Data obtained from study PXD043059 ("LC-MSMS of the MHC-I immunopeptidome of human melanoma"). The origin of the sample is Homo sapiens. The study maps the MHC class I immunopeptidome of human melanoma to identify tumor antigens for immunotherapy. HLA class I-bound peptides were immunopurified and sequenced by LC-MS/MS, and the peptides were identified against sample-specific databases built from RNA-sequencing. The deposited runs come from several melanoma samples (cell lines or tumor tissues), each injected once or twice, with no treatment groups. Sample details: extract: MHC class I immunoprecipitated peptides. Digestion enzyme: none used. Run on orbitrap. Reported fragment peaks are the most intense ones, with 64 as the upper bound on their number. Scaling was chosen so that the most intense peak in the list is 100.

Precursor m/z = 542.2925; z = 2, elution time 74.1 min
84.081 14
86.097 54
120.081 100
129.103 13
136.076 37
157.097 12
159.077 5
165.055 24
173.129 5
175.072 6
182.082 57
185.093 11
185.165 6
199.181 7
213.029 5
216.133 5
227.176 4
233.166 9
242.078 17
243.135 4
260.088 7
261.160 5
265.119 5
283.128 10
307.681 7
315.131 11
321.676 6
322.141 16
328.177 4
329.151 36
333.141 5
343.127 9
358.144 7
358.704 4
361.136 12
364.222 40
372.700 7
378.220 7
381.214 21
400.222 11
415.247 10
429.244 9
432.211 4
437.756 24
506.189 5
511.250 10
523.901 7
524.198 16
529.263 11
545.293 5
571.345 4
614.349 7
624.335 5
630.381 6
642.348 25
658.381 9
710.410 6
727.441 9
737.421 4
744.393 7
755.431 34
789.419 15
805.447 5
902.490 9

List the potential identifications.
- PSSKELLFY - firm

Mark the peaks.
84.081 immonium K-NH3, 86.097 immonium L/I, 120.081 immonium F, 136.076 immonium Y, 157.097 a2, 175.072 SS internal, 182.082 y1, 185.093 b2, 199.181 LL-CO internal, 216.133 SK internal, 227.176 LL internal, 233.166 LF-CO internal, 243.135 EL internal, 261.160 LF internal, 321.676 b6²⁺, 329.151 y2, 378.220 b7²⁺, 400.222 b4, 432.211 SSKE internal, 511.250 b5-H2O, 529.263 b5, 614.349 a6, 624.335 b6-H2O, 642.348 b6, 727.441 a7, 737.421 b7-H2O, 755.431 b7

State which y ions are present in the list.
y1 and y2.

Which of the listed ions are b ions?
b2, b4, b5, b6 and b7.

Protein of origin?
BOS complex subunit NOMO1 (NOMO1, Q15155), residues 767 to 775; the same sequence is also encoded elsewhere (other genes: 2).

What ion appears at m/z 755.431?
m/z 755.431 is b7: the first 7 residues (PSSKELL), charge 1+.